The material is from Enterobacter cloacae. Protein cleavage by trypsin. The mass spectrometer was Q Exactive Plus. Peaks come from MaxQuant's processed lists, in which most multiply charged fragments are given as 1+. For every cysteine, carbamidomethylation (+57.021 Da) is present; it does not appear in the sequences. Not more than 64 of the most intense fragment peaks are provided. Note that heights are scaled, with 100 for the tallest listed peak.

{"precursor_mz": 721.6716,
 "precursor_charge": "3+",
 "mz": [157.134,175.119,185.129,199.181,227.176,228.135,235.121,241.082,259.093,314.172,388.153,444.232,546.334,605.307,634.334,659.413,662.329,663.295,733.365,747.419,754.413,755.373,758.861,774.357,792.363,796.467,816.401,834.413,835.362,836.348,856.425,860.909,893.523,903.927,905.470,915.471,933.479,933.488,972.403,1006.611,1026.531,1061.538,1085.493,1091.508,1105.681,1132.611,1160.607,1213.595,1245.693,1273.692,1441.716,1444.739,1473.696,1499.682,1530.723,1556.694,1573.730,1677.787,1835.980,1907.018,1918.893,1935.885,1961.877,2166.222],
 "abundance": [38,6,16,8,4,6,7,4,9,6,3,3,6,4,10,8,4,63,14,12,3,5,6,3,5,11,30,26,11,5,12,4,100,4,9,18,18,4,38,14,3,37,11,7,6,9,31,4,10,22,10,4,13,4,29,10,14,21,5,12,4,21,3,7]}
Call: no confident match
Neutral mass: 2161.993 Da